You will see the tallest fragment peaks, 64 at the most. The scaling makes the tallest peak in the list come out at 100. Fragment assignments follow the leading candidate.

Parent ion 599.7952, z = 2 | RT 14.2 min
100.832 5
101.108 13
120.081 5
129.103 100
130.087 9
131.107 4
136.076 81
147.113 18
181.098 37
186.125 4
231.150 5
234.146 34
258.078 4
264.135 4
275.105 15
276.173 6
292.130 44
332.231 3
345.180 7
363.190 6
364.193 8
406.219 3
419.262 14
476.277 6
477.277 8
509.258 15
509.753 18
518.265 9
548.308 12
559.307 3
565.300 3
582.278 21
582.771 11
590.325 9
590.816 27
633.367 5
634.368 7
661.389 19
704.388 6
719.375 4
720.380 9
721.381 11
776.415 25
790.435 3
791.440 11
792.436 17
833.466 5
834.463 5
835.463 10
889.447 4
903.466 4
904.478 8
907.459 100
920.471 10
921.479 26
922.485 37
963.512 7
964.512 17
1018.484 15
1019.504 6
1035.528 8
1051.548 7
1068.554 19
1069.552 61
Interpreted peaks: 129.103 = y1-H2O | 907.459 = y8 | 136.076 = imm. Y | 292.130 = b2 | 776.415 = y7 | 661.389 = y6 | 147.113 = y1 | 509.753 = y9-NH3++ | 509.258 = y9-H2O++ | 1018.484 = y9-NH3 | 275.105 = b2-NH3 | 419.262 = y4 | 101.108 = imm. K | 548.308 = y5 | 130.087 = y1-NH3 | 518.265 = y9++ | 1035.528 = y9 | 264.135 = a2 | 889.447 = y8-H2O | 332.231 = y3
Plausible peptides:
* YQMDIESGKK, 0.99
Mods: none
Formula: C51H83N13O18S
Theoretical neutral mass: 1197.5700 Da
Precursor error: +4.9 ppm
Share of listed intensity explained: 51%
Bonds covered: 8 of 9
From protein: methylmalonyl-CoA mutase (SAMN02745219_00420, A0A1M6BJS7)

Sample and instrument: The sample analysed here came from Desulfofundulus sp. TPOSR. Experimental condition: strain: TPOSR (DSM 110707); genome: GCF_011393055.1; material: cells; treatment: lactate (20 mM) as electron donor; time: mid-exponential phase. Cleaved with trypsin. For these measurements the instrument was Orbitrap Exploris 480 and fragmentation was done by HCD.